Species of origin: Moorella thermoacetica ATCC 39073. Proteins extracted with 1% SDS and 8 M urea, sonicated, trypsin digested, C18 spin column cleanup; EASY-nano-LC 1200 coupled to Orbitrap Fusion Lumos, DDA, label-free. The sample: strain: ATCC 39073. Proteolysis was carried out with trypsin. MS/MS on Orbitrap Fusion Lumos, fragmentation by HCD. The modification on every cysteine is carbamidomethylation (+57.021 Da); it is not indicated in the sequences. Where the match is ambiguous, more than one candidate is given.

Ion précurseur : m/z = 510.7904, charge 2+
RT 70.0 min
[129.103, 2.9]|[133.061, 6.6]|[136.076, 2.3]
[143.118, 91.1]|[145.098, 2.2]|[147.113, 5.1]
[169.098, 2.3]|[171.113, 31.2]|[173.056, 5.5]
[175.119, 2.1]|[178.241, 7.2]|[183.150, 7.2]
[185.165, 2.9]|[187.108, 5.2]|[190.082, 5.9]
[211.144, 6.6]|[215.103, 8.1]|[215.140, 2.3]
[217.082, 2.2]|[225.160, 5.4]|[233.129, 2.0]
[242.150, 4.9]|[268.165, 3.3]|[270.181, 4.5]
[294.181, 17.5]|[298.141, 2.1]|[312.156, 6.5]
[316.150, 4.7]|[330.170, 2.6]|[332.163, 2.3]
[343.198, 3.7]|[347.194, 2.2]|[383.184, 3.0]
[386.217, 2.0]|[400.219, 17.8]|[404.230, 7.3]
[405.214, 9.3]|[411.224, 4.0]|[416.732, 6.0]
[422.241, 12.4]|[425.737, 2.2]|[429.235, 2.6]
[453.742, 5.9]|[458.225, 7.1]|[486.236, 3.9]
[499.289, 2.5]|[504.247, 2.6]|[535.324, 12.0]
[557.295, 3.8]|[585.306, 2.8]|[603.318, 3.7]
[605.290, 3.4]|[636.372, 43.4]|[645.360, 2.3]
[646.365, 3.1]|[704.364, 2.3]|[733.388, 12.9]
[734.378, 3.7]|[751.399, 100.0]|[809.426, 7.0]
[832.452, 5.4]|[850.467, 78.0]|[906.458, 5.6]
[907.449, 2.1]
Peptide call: GLVDTLQFK
How sure: confident, 99%
Mods: none | Error: +1.1 ppm | Share of listed intensity explained: 77% | Bonds covered: 7 of 8 | Stretches of unproven order: G1-L2
Peak assignments: 129.10 y1-H2O; 143.12 a2; 147.11 y1; 171.11 b2; 187.11 internal VD-CO; 215.10 internal VD; 215.14 internal TL; 217.08 internal DT; 242.15 internal LQ; 268.17 y4(2+); 270.18 b3; 294.18 y2; 298.14 internal VDT-H2O; 316.15 internal VDT; 343.20 internal TLQ; 404.23 y3-H2O; 405.21 y3-NH3; 416.73 y7-H2O(2+); 422.24 y3; 425.74 y7(2+); 429.24 internal LVDT; 458.23 internal DTLQ; 535.32 y4; 636.37 y5; 733.39 y6-H2O; 734.38 y6-NH3; 751.40 y6; 832.45 y7-H2O; 850.47 y7